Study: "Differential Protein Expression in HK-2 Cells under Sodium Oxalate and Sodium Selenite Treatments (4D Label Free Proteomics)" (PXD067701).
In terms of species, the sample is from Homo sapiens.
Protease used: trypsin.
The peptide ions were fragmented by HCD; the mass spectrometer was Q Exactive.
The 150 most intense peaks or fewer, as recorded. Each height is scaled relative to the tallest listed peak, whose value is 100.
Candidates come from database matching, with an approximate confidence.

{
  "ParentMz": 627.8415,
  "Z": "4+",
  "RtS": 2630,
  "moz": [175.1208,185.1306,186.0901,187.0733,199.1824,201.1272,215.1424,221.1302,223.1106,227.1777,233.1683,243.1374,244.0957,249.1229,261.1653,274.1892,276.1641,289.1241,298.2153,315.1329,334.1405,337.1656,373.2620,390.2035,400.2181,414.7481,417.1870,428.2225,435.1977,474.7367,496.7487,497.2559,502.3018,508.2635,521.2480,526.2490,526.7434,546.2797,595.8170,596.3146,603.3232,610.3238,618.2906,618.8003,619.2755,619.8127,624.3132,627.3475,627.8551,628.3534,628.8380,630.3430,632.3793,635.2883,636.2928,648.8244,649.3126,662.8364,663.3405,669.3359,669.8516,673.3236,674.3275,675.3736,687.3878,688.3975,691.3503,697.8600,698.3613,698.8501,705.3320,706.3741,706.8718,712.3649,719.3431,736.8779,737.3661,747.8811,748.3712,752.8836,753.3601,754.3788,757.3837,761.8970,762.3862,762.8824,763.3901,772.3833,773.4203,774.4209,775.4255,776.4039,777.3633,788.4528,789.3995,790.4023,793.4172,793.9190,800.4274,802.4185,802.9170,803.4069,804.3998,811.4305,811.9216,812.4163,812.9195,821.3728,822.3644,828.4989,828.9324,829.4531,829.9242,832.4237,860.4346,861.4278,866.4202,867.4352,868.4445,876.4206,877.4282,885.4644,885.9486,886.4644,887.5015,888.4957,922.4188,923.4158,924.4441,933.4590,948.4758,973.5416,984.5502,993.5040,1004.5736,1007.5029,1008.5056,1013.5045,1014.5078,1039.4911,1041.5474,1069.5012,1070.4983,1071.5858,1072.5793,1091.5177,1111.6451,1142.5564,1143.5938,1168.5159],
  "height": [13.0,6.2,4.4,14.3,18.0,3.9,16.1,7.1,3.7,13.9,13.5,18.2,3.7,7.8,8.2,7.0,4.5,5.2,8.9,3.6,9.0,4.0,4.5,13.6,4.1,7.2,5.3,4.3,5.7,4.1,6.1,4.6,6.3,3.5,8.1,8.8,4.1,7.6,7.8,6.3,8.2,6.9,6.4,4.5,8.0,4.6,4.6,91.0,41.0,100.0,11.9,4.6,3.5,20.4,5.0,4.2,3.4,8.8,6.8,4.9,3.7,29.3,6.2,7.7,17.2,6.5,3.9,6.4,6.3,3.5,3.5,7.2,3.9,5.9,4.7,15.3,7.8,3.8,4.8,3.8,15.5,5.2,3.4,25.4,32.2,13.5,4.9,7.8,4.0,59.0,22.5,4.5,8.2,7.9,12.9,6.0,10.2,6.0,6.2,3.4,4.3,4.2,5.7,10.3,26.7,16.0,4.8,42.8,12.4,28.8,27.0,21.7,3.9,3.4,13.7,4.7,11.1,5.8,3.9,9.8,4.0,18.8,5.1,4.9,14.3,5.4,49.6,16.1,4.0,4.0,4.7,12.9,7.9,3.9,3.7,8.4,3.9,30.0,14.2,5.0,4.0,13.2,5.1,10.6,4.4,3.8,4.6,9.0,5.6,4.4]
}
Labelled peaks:
175.1208 y1
274.1892 y2
373.2620 y3
502.3018 y4
687.3878 y6
774.4209 y7
887.5015 y8
428.2225 b8²⁺
496.7487 b9²⁺
546.2797 b10²⁺
595.8170 b11²⁺
669.3359 b12²⁺
697.8600 b13²⁺
761.8970 b14²⁺
508.2635 b14³⁺
811.4305 b15²⁺
243.1374 y4-NH3²⁺
757.3837 y7-NH3
752.8836 b14-H2O²⁺
753.3601 b14-NH3²⁺
802.4185 b15-H2O²⁺
802.9170 b15-NH3²⁺
596.3146 b11²⁺ M+1
688.3975 y6 M+1
698.3613 b13²⁺ M+1
775.4255 y7 M+1
Putative peptide: PTPHLDGHHVVFGQVISGQEVVR (99%)
PTMs: none; Calculated monoisotopic mass: 2507.3033 Da; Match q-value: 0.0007; Source protein: Peptidyl-prolyl cis-trans isomerase G (PPIG, Q13427); Protein's organism: Homo sapiens; Residues whose order the peaks leave open: P1-H8, G18-Q19